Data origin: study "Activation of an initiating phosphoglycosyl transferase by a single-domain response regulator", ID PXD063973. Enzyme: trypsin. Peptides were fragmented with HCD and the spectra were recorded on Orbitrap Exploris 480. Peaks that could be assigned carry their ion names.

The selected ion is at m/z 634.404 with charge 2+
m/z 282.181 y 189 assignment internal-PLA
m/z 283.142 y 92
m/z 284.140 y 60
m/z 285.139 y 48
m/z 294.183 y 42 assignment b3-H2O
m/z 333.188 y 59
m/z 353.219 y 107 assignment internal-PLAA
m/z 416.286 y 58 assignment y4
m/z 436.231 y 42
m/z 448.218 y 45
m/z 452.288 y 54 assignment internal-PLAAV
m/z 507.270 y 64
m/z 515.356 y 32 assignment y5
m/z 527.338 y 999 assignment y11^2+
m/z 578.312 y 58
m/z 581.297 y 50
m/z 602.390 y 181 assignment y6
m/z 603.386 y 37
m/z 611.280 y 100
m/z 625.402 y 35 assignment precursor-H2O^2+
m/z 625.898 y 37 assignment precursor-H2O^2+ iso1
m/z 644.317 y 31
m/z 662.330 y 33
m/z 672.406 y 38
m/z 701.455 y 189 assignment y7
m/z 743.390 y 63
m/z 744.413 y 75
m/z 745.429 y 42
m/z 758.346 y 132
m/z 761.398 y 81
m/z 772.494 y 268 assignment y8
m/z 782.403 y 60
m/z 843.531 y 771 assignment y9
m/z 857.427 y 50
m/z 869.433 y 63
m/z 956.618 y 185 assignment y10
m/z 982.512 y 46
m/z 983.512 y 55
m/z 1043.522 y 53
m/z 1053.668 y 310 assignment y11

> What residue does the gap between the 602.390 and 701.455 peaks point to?
Observed difference: 99.065. Matching residue: valine (V). Residue mass: 99.068.

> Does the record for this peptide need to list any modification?
Negative.

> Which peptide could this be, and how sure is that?
LTPLAAVSVGIVK [0.99]
Another precursor seems to contribute: FHLYTVPGQVFYDASR/3 at m/z 633.98, with y3 333.188, y4 448.218, y5 611.280, b5 662.330, y6 758.346, b6 761.398